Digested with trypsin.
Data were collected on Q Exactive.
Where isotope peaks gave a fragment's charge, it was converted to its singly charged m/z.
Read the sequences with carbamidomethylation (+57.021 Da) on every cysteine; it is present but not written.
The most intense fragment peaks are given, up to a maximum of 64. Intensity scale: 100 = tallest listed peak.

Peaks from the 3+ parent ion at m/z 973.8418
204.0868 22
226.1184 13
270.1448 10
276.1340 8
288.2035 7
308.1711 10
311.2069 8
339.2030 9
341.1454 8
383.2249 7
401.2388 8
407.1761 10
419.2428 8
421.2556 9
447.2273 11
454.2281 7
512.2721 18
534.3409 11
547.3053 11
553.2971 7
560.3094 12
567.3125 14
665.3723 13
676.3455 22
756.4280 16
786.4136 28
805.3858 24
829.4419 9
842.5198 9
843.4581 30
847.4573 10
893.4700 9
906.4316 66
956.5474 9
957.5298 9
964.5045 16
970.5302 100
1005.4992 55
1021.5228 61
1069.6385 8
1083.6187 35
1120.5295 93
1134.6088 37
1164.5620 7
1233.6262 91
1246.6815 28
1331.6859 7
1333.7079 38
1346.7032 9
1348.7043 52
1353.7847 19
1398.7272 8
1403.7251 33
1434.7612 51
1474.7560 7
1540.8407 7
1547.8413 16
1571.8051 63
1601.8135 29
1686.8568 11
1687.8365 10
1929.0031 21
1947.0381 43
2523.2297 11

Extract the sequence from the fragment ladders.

Precursor at m/z 973.8418 and 3+, hence neutral mass 2918.504 Da.

y ions, from the C-terminus, starting at water plus a proton (19.018):
y2 288.2035: +269.1857 = a gap that fits L/I + R (order open)
y3 419.2428: +131.0393 = M
y4 547.3053: +128.0625 = Q
y5 676.3455: +129.0402 = E
y6 805.3858: +129.0403 = E
y7 906.4316: +101.0458 = T
y8 1005.4992: +99.0676 = V
y9 1120.5295: +115.0303 = D
y10 1233.6262: +113.0967 = L/I
y11 1346.7032: +113.0770 = L/I
y12 1403.7251: +57.0219 = G
y13 1474.7560: +71.0309 = A
y14 1571.8051: +97.0491 = P
Intact peptide (MH+) less the final y ion: 1347.71 = unidentified residues

b series, N-terminal end first, starting from the mass of a proton (1.007):
b(n) 308.1711: +307.1638 = unidentified residues
b(n) 421.2556: +113.0845 = L/I
b(n) 534.3409: +113.0853 = L/I
b(n) 665.3723: +131.0314 = M
b(n) 893.4700: +228.0977 = a gap that fits D + L/I, or E + V, or M + P, or N + N (order open)
b(n) 964.5045: +71.0345 = A
b(n) 1021.5228: +57.0183 = G
b(n) 1134.6088: +113.0860 = L/I
b(n) 1348.7043: +214.0955 = a gap that fits D + V (order open)

Putting the steps together: <gap 307.1638>LLM<gap 228.0977>AGL<gap 214.0955>PAGLLDVTEEQM<gap 269.1857>. This is not a full sequence. Read L as L or I.

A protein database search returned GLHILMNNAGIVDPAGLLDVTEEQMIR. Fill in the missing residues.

Gap 307.1638 -> GLH (307.164)
Gap 228.0977 -> NN (228.086)
Gap 214.0955 -> VD (214.095)
Gap 269.1857 -> IR (269.185)
The peptide's calculated mass is 2918.499 Da.

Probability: 0.99
Fragment matches: 288.20 y2 +IR | 419.24 y3 +M | 547.31 y4 +Q | 676.35 y5 +E | 805.39 y6 +E | 906.43 y7 +T | 1005.50 y8 +V | 1120.53 y9 +D | 1233.63 y10 +L | 1346.70 y11 +L | 1403.73 y12 +G | 1474.76 y13 +A | 1571.81 y14 +P | 786.41 y14(2+) | 1686.86 y15 +D | 308.17 b3 +GLH | 421.26 b4 +I | 534.34 b5 +L | 665.37 b6 +M | 893.47 b8 +NN | 964.50 b9 +A | 1021.52 b10 +G | 1134.61 b11 +I | 1348.70 b13 +VD | 1331.69 b13-NH3 | 226.12 int PAG | 339.20 int PAGL | 341.15 int DPAG | 567.31 int PAGLLD